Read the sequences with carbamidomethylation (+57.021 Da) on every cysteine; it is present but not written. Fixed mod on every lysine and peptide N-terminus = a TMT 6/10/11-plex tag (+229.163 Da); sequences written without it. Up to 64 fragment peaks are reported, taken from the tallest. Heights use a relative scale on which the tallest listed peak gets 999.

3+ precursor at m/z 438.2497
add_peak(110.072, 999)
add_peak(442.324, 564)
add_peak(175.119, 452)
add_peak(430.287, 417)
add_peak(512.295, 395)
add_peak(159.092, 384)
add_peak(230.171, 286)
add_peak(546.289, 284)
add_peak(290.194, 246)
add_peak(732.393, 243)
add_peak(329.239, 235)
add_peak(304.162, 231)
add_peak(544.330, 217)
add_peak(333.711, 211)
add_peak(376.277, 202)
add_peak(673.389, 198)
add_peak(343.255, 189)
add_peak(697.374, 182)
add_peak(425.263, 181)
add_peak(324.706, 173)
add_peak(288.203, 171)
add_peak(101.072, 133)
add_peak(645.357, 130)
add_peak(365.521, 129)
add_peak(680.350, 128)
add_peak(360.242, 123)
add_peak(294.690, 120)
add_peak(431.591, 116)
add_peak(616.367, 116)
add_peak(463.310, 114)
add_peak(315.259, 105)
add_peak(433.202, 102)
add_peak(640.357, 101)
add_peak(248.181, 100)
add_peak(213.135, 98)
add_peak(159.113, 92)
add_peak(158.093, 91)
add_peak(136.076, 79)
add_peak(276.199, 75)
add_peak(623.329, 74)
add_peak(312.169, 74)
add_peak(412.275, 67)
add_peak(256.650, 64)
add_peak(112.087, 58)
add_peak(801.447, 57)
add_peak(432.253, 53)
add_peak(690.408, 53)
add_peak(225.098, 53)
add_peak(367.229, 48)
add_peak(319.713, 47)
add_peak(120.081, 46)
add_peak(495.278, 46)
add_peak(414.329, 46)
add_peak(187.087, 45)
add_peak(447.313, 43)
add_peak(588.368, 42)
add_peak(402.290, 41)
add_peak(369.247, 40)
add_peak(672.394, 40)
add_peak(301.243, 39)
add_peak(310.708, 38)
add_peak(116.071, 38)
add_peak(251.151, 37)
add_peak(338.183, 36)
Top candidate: ISWGQSHLR
Est. probability: 99%
Calculated monoisotopic mass: 1311.7251 Da
Precursor mass error: +1.7 ppm
Taxon: Rattus norvegicus
Observed mass: 1311.727 Da
Residues the ladder does not order: none
Fragment annotation:
110.072	immonium H
175.119	y1
430.287	b2
512.295	y4
159.092	immonium W
230.171	tag ion
673.389	b4
343.255	b1
697.374	y6
425.263	y3
288.203	y2
101.072	immonium Q
680.350	y6-NH3
616.367	b3
315.259	a1
640.357	y5
213.135	y3++
158.093	y1-NH3
623.329	y5-NH3
312.169	y5-NH3++
412.275	b2-H2O
256.650	y4++
112.087	immonium R-NH3
801.447	b5
225.098	internal SH
588.368	a3
402.290	a2
251.151	internal HL
338.183	internal SHL
Probable second peptide in the scan: VIHSVLEER (3+), giving y2 304.162, y3 433.202, b2 442.324, y4 546.289, y5 645.357, y6 732.393

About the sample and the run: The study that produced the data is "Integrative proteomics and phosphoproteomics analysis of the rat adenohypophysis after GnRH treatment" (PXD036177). Species: Rattus norvegicus. Conditions of this sample: material: adenohypophysis; multiplexed conditions: negative control and GnRH (gonadorelin) treated. Enzymatic digestion was performed using trypsin. MS instrument: Q Exactive HF | fragmentation: HCD.